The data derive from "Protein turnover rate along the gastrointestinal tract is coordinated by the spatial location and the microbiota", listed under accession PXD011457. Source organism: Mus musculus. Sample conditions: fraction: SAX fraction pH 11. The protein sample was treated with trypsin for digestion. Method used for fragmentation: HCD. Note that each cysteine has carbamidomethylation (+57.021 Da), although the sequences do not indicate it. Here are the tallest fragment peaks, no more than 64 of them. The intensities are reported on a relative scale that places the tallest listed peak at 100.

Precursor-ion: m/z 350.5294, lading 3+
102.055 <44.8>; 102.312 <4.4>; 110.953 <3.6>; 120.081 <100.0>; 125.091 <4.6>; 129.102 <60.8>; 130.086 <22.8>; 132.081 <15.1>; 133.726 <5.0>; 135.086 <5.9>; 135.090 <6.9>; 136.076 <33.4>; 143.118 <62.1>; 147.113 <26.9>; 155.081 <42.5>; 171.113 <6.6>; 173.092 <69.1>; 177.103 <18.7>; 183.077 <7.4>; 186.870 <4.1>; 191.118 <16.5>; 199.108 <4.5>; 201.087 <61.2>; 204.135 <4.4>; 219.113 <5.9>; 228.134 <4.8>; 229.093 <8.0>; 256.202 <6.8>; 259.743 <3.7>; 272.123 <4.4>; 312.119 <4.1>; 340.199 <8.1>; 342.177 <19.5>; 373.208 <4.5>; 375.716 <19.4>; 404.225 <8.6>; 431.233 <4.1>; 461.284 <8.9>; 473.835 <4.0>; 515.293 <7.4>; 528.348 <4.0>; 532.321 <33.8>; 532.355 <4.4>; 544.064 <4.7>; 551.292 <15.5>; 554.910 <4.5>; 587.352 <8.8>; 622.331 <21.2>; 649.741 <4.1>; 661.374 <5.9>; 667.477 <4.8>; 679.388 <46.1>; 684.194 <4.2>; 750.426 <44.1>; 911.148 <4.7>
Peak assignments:
* 102.055 = E immonium
* 120.081 = F immonium
* 129.102 = y1-H2O+
* 130.086 = y1-NH3+
* 143.118 = a2+
* 147.113 = y1+
* 171.113 = b2+
* 173.092 = int AE-CO
* 183.077 = int AE-H2O
* 191.118 = int AF-CO
* 201.087 = int AE
* 204.135 = y2+
* 219.113 = int AF
* 272.123 = int AEA
* 340.199 = y6++
* 375.716 = y7++
* 431.233 = y8-H2O++
* 461.284 = y4+
* 515.293 = y5-NH3+
* 532.321 = y5+
* 661.374 = y6-H2O+
* 679.388 = y6+
* 750.426 = y7+
Candidates:
- VAEAFARTGK	0.99
PTMs: none; Elemental formula: C46H76N14O14; Calculated monoisotopic mass: 1048.5665 Da; Precursor mass error: -0.2 ppm; Order not shown by the fragments: V1-A2, R7-T8